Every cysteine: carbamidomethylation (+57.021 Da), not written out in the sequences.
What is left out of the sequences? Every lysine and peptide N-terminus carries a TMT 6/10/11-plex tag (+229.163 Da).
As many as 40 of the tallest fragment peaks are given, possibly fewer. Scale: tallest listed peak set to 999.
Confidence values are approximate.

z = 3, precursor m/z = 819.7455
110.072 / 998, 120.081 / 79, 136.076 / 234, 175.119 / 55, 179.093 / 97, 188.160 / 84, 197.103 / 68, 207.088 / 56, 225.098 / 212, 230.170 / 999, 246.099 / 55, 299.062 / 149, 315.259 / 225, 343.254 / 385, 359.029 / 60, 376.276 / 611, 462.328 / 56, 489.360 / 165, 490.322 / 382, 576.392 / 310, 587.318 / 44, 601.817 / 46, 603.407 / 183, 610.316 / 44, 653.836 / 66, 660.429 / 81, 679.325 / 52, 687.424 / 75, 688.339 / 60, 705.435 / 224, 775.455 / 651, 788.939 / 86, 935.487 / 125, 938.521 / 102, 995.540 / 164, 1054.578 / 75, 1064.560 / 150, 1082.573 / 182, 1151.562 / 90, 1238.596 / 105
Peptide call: IFLGDYGSHSSEDDESIK
Confidence: confident, 99%
Modifications: only the fixed ones
Molecular formula: C102[13C]8H167N23[15N]2O38
Calculated monoisotopic mass: 2456.2113 Da
Share of listed intensity explained: 91%
Backbone bonds with an ion: 15 of 17
Protein: Cholesterol transporter ABCA5 (Abca5, Q8K448)
Residues: 1357-1374
Species: Mus musculus
Neutral mass: 2456.215 Da
Ion assignments:
* 230.17 = cleaved tag
* 110.07 = imm. H
* 775.46 = b5
* 376.28 = y1
* 343.25 = b1
* 490.32 = b2
* 576.39 = y3
* 136.08 = imm. Y
* 315.26 = a1
* 705.44 = y4
* 225.10 = int. SH
* 603.41 = b3
* 1082.57 = b8
* 489.36 = y2
* 995.54 = b7
* 1064.56 = b8-H2O
* 935.49 = y6
* 1238.60 = y9
* 938.52 = b6
* 1151.56 = y8
* 660.43 = b4
* 120.08 = imm. F
* 1054.58 = a8
* 687.42 = y4-H2O
* 197.10 = int. SH-CO
* 653.84 = b10^2
* 462.33 = a2
* 207.09 = int. SH-H2O
* 679.33 = y10-H2O^2
* 610.32 = b9^2

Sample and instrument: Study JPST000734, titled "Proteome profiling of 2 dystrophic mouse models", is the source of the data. This sample is of Mus musculus origin. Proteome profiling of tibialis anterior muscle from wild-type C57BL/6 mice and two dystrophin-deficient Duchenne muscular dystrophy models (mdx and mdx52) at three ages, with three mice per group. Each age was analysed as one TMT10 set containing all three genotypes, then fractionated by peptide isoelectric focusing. Experimental condition: strain: C57BL/6 background; material: tibialis anterior muscle; health: mixed: healthy and Duchenne muscular dystrophy models; multiplexed genotypes: wild type, mdx, mdx52 (3 mice each); fraction: IEF fraction 23. Proteins were cut into peptides with trypsin. Mass spectrometer Q Exactive, fragmentation HCD.